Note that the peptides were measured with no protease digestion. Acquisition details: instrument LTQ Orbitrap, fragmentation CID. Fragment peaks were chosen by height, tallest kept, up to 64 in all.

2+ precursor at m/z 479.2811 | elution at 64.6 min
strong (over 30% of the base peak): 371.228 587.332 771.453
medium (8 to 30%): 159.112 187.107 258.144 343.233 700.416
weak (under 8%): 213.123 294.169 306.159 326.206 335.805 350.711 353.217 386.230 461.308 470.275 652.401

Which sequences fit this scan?
SVALPAIMR [99%]

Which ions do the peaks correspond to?
306.159  y2+
587.332  y5+
294.169  y5++
700.416  y6+
350.711  y6++
771.453  y7+
386.230  y7++
187.107  b2+
258.144  b3+
371.228  b4+
652.401  b7+
353.217  b4-H2O+
159.112  a2+
343.233  a4+
470.275  parent-H2O++

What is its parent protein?
Talin-1 (TLN1, Q9Y490), residues 446 to 454.

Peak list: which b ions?
b2, b3, b4 and b7.

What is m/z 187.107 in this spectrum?
m/z 187.107 is labelled b2+, which refers to the first 2 residues (SV), charge 1+.